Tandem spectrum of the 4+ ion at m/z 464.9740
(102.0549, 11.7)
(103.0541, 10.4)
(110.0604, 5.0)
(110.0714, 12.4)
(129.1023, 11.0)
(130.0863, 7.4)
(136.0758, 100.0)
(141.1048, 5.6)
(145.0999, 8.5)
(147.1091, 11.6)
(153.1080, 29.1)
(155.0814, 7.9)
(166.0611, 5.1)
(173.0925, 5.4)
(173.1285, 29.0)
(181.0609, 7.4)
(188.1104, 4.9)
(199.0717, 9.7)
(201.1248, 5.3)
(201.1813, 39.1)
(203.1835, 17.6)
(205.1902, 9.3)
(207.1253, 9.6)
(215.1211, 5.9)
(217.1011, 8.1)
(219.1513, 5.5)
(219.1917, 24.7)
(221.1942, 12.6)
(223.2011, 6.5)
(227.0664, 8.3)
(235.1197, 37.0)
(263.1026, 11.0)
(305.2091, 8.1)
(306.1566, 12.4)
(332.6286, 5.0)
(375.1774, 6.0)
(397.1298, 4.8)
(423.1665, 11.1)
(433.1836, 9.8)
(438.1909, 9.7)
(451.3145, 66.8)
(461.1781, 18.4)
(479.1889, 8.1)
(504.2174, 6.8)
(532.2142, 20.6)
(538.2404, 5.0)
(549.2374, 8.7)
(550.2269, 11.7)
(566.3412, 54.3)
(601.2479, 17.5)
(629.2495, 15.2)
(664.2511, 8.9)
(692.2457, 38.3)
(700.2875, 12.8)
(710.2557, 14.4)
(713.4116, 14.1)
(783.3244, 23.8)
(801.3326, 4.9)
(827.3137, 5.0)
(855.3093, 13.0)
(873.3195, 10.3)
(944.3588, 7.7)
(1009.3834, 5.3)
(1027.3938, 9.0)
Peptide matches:
  EDPHAC(+57.02)YATVFDK(+304.21) | very high
Precursor error: -2.6 ppm; Explained intensity: 59%; Backbone bonds with an ion: 8 of 12; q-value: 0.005; Order not shown by the fragments: E1-H4, T9-V10
Peaks accounted for:
(102.0549, 11.7) a1
(103.0541, 10.4) ?
(110.0604, 5.0) ?
(110.0714, 12.4) imm. H
(129.1023, 11.0) ?
(130.0863, 7.4) ?
(136.0758, 100.0) imm. Y
(141.1048, 5.6) ?
(145.0999, 8.5) ?
(147.1091, 11.6) ?
(153.1080, 29.1) ?
(155.0814, 7.9) internal AT-H2O
(166.0611, 5.1) ?
(173.0925, 5.4) internal AT
(173.1285, 29.0) internal TV-CO
(181.0609, 7.4) ?
(188.1104, 4.9) ?
(199.0717, 9.7) ?
(201.1248, 5.3) internal TV
(201.1813, 39.1) ?
(203.1835, 17.6) ?
(205.1902, 9.3) ?
(207.1253, 9.6) internal PH-CO
(215.1211, 5.9) ?
(217.1011, 8.1) ?
(219.1513, 5.5) ?
(219.1917, 24.7) ?
(221.1942, 12.6) ?
(223.2011, 6.5) ?
(227.0664, 8.3) b2-H2O
(235.1197, 37.0) internal PH
(263.1026, 11.0) internal FD
(305.2091, 8.1) ?
(306.1566, 12.4) internal PHA
(332.6286, 5.0) ?
(375.1774, 6.0) ?
(397.1298, 4.8) ?
(423.1665, 11.1) ?
(433.1836, 9.8) ?
(438.1909, 9.7) ?
(451.3145, 66.8) y1
(461.1781, 18.4) b4-H2O
(479.1889, 8.1) b4
(504.2174, 6.8) ?
(532.2142, 20.6) b5-H2O
(538.2404, 5.0) ?
(549.2374, 8.7) ?
(550.2269, 11.7) b5
(566.3412, 54.3) y2
(601.2479, 17.5) ?
(629.2495, 15.2) internal PHAC(+57.02)Y
(664.2511, 8.9) ?
(692.2457, 38.3) b6-H2O
(700.2875, 12.8) internal PHAC(+57.02)YA
(710.2557, 14.4) b6
(713.4116, 14.1) y3
(783.3244, 23.8) ?
(801.3326, 4.9) ?
(827.3137, 5.0) ?
(855.3093, 13.0) b7-H2O
(873.3195, 10.3) b7
(944.3588, 7.7) b8
(1009.3834, 5.3) ?
(1027.3938, 9.0) b9-H2O

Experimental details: The material is from Capra hircus. Sample conditions: strain: Anhui white goat; material: ovary; itraq mix: prepubertal and pubertal ovaries. Protein digestion was performed with trypsin. The spectra were recorded on Q Exactive HF.